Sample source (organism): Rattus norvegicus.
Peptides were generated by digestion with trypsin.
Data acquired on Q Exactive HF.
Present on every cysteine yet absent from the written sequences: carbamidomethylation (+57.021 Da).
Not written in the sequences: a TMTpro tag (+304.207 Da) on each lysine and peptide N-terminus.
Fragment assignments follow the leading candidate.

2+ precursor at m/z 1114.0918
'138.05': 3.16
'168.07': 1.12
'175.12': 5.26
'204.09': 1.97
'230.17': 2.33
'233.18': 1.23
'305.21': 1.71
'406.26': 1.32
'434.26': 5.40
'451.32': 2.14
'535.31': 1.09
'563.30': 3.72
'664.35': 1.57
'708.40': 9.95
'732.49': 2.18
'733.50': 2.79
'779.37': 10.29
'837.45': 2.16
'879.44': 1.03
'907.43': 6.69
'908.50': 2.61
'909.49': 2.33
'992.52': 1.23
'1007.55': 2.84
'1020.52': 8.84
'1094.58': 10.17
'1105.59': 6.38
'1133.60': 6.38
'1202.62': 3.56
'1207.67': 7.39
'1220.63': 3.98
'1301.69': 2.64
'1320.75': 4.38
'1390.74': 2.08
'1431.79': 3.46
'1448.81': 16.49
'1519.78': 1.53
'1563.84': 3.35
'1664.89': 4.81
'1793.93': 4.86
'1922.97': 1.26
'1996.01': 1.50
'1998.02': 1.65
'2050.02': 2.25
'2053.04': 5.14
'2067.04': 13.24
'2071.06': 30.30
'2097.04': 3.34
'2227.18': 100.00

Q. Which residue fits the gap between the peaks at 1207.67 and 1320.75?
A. Gap: 113.08 | Match: leucine or isoleucine (L/I) | Residue mass: 113.08

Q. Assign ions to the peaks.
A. 175.12 (y1) | 305.21 (tag ion) | 406.26 (a1) | 434.26 (b1) | 535.31 (a2) | 563.30 (b2) | 664.35 (b3) | 708.40 (y6) | 779.37 (b4) | 837.45 (y7) | 879.44 (a5) | 907.43 (b5) | 992.52 (a6) | 1007.55 (y9) | 1020.52 (b6) | 1094.58 (y10) | 1133.60 (b7) | 1202.62 (b8-H2O) | 1207.67 (y11) | 1220.63 (b8) | 1301.69 (b9-H2O) | 1320.75 (y12) | 1390.74 (b10) | 1431.79 (y13-NH3) | 1448.81 (y13) | 1519.78 (b11) | 1563.84 (y14) | 1664.89 (y15) | 1793.93 (y16) | 2227.18 (precursor)

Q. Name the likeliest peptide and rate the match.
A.
- EETDQLLSVAEGSYLIR (99%)

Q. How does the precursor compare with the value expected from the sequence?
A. Calc. m/z 1114.0925, error -0.6 ppm.